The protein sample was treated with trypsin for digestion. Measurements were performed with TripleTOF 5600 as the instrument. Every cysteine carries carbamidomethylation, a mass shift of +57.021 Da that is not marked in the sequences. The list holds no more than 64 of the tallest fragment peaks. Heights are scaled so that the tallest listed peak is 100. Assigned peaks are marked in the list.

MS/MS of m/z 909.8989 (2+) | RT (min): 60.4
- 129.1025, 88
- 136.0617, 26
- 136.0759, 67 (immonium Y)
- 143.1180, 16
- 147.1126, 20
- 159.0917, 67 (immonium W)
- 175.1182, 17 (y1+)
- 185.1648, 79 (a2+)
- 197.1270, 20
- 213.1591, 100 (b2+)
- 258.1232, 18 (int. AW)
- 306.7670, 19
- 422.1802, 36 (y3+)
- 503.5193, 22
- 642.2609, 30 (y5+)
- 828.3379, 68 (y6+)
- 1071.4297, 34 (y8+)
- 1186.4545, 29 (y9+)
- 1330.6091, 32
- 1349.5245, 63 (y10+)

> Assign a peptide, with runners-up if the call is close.
VLAWYDNEWGYSCR
Estimated confidence: 0.99

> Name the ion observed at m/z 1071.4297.
Ion: y8+. m/z: 1071.4297. Corresponds to the last 8 residues (NEWGYSCR), charge 1+.

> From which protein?
Glyceraldehyde-3-phosphate dehydrogenase 2 (gapB, O34425), residues 309 to 322.